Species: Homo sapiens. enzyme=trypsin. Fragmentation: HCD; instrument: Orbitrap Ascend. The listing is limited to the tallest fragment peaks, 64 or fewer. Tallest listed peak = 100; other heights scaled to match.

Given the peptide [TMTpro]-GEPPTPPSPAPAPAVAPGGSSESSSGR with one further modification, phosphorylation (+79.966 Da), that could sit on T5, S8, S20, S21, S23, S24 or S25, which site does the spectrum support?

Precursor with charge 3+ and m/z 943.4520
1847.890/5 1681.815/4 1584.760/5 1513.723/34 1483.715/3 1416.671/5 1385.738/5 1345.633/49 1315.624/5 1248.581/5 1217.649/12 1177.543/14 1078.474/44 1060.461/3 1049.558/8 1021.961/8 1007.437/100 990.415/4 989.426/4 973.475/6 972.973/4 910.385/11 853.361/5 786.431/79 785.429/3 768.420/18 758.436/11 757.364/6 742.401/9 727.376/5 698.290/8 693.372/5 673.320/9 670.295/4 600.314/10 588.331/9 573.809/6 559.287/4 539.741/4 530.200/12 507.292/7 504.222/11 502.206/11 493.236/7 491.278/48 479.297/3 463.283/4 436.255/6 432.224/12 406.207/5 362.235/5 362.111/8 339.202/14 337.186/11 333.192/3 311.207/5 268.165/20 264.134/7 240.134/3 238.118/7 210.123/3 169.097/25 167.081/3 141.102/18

Compatible with b5 at 786.431 and y22²⁺ at 1021.961: S8. Not compatible: T5. For y11 at 1007.437, y12 at 1078.474 and y15 at 1345.633, S8 gives a match and placement on S20 gives none. The site that agrees with y11 at 1007.437, y12 at 1078.474 and y15 at 1345.633 is S8 and not S21. The modification is located at S8, i.e. [TMTpro]-GEPPTPPS[Phospho]PAPAPAVAPGGSSESSSGR.

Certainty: 99%
Marked peaks: 141.102: int PA-CO; 169.097: int PA; 238.118: y5-H2O²⁺; 240.134: int APA; 268.165: int PAV; 337.186: int PAPA; 339.202: int APAV; 362.111: int PPS[Phospho]; 362.235: b1; 406.207: y4; 436.255: int PAPAV; 463.283: a2; 491.278: b2; 493.236: y5; 504.222: y11²⁺; 507.292: int PAPAVA; 530.200: int PPS[Phospho]PA; 539.741: y12²⁺; 588.331: b3; 673.320: y15²⁺; 757.364: y17²⁺; 758.436: a5; 768.420: b5-H2O; 786.431: b5; 853.361: y9; 910.385: y10; 972.973: y22-H3PO4²⁺; 973.475: y22-H3PO4²⁺ M+1; 989.426: y11-H2O; 990.415: y11-NH3; 1007.437: y11; 1021.961: y22²⁺; 1049.558: b8-H3PO4; 1060.461: y12-H2O; 1078.474: y12; 1177.543: y13; 1217.649: b10-H3PO4; 1248.581: y14; 1315.624: b10; 1345.633: y15; 1385.738: b12-H3PO4; 1416.671: y16; 1483.715: b12; 1513.723: y17; 1584.760: y18; 1681.815: y19; 1847.890: y21-H3PO4